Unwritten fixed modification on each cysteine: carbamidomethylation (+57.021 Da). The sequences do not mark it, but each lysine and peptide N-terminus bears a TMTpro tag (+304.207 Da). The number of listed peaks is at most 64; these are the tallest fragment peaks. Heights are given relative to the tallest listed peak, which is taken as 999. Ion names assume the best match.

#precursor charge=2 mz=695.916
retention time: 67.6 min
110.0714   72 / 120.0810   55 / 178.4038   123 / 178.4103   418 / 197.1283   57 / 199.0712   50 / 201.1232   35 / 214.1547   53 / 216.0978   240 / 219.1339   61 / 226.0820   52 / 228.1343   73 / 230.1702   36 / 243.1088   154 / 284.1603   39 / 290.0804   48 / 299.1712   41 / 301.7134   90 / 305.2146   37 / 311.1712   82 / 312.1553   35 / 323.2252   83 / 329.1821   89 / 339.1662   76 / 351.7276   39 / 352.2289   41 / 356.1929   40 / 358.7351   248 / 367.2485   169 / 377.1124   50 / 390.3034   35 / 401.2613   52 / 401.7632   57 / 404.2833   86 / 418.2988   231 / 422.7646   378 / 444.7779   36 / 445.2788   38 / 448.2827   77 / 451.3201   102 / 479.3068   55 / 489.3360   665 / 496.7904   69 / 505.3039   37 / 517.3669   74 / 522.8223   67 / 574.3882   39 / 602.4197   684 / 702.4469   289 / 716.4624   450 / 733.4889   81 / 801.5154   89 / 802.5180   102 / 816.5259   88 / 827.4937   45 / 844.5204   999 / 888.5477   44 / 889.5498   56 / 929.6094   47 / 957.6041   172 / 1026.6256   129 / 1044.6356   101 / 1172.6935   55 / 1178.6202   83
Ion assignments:
y_2 219.13
b_1 418.30
b_2 489.34
b_3 602.42
b_4 716.46
b_5 844.52
b_6 957.60
b_7 1044.64
b_8 1172.69
y_2-H2O 201.12
y_3-H2O 329.18
b_5-NH3 827.49
b_7-H2O 1026.63
a_1 390.30
a_5 816.53
a_6 929.61
int SQ 216.10
int LN 228.13
int NQ 243.11
int ALN 299.17
int LNQ 356.19
tag ion 305.21
ID: LALNQISQIS, 0.99
Bonds covered: 8 of 9
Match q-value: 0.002
From protein: Ribosome-recycling factor, mitochondrial (MRRF, Q96E11)
Position in protein: 128-137
Taxon: Homo sapiens
Precursor neutral mass: 1389.817 Da
Residues whose order the peaks leave open: I9-S10

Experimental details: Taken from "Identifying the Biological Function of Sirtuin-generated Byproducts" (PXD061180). The material is from Homo sapiens. Recorded for this sample: strain: HCT116; material: cell lysate; extract: soluble fraction after 48-58 °C heat gradient; multiplexed treatments: water control, O-acetyl-ADP-ribose, ADP-ribose, nicotinamide, NAD, AMP (1 mM each). Protein cleavage by trypsin. How were the spectra acquired? On Orbitrap Fusion Lumos, using HCD.